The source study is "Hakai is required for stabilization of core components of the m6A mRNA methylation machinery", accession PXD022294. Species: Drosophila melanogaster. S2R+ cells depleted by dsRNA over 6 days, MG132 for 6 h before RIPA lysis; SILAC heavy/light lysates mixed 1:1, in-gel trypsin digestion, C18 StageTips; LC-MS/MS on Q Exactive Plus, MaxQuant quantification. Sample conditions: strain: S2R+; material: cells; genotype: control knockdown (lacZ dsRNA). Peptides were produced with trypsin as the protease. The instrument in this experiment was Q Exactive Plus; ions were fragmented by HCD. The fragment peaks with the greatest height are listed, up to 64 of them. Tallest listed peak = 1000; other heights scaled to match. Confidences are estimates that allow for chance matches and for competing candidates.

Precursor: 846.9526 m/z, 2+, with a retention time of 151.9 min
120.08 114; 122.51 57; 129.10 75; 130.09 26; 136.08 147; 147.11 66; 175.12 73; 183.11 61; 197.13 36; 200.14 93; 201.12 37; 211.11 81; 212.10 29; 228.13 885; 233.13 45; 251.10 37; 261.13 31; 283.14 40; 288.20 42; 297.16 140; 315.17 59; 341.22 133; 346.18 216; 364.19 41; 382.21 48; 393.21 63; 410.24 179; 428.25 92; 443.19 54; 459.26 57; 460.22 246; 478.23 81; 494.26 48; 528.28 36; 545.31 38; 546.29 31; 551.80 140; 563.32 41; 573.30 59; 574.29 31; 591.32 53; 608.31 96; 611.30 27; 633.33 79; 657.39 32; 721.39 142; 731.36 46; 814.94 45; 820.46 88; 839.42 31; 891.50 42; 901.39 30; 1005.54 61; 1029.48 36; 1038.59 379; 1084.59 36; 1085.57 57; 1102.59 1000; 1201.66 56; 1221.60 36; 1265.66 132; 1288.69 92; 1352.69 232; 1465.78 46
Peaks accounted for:
129.10 → y1-H2O
130.09 → y1-NH3
136.08 → imm(Y)
147.11 → y1
183.11 → int IS-H2O
200.14 → a2
201.12 → int IS
211.11 → b2-NH3
212.10 → int PN
228.13 → b2
251.10 → int SY
261.13 → int YP
283.14 → int PNA
297.16 → int NIS-H2O
315.17 → int NIS
341.22 → b3
346.18 → int ISY-H2O
364.19 → int ISY
382.21 → int PNAV
393.21 → y3
410.24 → b4-H2O
428.25 → b4
478.23 → int NISY
494.26 → y4
551.80 → y10 2+
563.32 → a5
573.30 → b5-H2O
574.29 → b5-NH3
591.32 → b5
608.31 → y5
633.33 → y11 2+
657.39 → y6-CH4SO
721.39 → y6
820.46 → y7
891.50 → y8
1005.54 → y9
1038.59 → y10-CH4SO
1084.59 → y10-H2O
1085.57 → y10-NH3
1102.59 → y10
1201.66 → y11-CH4SO
1265.66 → y11
1288.69 → y12-CH4SO
1352.69 → y12
1465.78 → y13
Match: INISYPNAVLNTM[Oxidation]VK (prob. 99%)
Modified residues: oxidation on M13
Chemical formula: C75H125N19O23S
Calculated monoisotopic mass: 1691.8916 Da
Precursor error: -0.6 ppm
Intensity explained: 84%
Residues whose order the peaks leave open: I1-N2, M13-V14